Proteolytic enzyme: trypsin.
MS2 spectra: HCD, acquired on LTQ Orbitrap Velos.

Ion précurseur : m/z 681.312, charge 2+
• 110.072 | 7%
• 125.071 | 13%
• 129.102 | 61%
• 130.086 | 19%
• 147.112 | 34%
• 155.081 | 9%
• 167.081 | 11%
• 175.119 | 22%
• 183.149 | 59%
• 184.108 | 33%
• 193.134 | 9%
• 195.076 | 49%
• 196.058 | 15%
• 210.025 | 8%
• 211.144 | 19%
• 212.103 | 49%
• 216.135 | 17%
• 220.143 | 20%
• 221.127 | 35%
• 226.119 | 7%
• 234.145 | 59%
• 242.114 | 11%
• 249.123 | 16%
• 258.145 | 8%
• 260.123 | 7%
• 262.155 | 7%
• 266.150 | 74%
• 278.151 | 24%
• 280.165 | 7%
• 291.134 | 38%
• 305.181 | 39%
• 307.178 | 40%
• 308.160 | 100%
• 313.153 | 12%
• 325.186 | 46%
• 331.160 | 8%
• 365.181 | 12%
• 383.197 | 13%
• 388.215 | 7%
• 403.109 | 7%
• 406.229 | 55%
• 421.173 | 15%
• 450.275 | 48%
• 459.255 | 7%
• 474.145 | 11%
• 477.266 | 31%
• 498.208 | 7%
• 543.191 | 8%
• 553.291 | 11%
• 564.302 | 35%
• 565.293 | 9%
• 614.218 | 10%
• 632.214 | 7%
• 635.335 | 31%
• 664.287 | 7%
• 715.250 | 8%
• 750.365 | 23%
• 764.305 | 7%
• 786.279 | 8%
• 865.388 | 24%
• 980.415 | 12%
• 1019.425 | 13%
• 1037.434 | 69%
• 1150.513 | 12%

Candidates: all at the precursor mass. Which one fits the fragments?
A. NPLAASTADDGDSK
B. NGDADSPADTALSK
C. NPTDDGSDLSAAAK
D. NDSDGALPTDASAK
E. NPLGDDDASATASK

E, i.e. NPLGDDDASATASK. Matched b and y ion counts: 6 for A, 2 for B, 4 for C, 2 for D and 14 for E.

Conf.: very high, 99%
Peak identities:
m/z 308.160: b3-NH3
m/z 1037.434: y11
m/z 129.102: y1-H2O
m/z 183.149: int PL-CO
m/z 234.145: y2
m/z 406.229: y4
m/z 212.103: b2
m/z 195.076: b2-NH3
m/z 325.186: b3
m/z 307.178: b3-H2O
m/z 305.181: y3
m/z 564.302: y6
m/z 147.112: y1
m/z 184.108: a2
m/z 635.335: y7
m/z 477.266: y5
m/z 865.388: y9
m/z 750.365: y8
m/z 130.086: y1-NH3
m/z 211.144: int PL
m/z 216.135: y2-H2O
m/z 1019.425: y11-H2O
m/z 980.415: y10
m/z 365.181: b4-NH3
m/z 1150.513: y12
m/z 242.114: int SAT-H2O
m/z 331.160: int ASAT
m/z 260.123: int SAT
m/z 388.215: y4-H2O
m/z 459.255: y5-H2O
m/z 403.109: int GDDD